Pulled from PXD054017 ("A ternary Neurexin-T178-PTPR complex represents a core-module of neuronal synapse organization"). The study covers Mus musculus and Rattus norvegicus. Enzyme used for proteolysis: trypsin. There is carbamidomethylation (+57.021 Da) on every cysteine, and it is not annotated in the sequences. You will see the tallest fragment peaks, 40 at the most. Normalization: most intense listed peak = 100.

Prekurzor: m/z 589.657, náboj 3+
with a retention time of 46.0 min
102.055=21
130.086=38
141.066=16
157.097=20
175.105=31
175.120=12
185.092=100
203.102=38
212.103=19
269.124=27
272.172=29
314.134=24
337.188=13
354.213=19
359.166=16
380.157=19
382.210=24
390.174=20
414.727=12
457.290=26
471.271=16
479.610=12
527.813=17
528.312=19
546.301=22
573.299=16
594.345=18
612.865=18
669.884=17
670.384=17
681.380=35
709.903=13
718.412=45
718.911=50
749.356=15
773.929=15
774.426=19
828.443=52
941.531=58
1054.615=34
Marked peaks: 175.12 y1; 272.17 y2; 457.29 y4; 594.35 y5; 681.38 y6; 828.44 y7; 414.73 y7^2+; 941.53 y8; 471.27 y8^2+; 1054.62 y9; 527.81 y9^2+; 612.87 y11^2+; 669.88 y12^2+; 718.41 y13^2+; 203.10 b2; 709.90 y13-NH3^2+; 773.93 y14-H2O^2+; 774.43 y14-NH3^2+; 185.09 b2-H2O; 314.13 b3-H2O; 175.11 a2; 212.10 internal-PN; 269.12 internal-PNG; 382.21 internal-PNGL; 102.06 immonium E; 528.31 y9^2+ M+1; 670.38 y12^2+ M+1; 718.91 y13^2+ M+1
Top candidate: TTEPNGLILFSHGKPR (confidence 99%)
Modified residues: none
Formula: C79H127N23O23
Calculated mass: 1765.9475 Da
Explained intensity: 78%
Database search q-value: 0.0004
Measured neutral mass: 1765.949 Da
Stretches of unproven order: G6-L7, G13-K14